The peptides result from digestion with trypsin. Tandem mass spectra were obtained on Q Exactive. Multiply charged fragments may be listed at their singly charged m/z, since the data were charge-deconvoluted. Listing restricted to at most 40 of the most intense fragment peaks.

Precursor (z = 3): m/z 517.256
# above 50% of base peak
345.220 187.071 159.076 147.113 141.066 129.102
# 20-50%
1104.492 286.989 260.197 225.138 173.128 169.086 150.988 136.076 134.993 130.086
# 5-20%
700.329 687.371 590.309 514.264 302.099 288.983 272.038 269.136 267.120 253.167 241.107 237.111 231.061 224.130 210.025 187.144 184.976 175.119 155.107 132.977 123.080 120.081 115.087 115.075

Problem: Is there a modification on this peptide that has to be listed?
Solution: Modifications to report: none.

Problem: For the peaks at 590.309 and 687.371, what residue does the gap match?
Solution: The gap amounts to 97.062; the matching residue is proline (P) at residue mass 97.053.

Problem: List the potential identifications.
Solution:
1. ADDELRYPSGGELK (prob. 0.99)

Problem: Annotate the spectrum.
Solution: y1 = 147.113 | y2 = 260.197 | y6 = 590.309 | y7 = 687.371 | b2 = 187.071 | b3 = 302.099 | b6 = 700.329 | b10 = 1104.492 | y1-18 = 129.102 | y1-17 = 130.086 | a2 = 159.076 | internal DELR = 514.264 | Imm-Y = 136.076

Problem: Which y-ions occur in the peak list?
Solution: y1, y2, y6 and y7.

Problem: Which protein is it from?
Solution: Allophycocyanin alpha-B chain (syc1273_d, P11390, Synechococcus sp.), residues 11 to 24.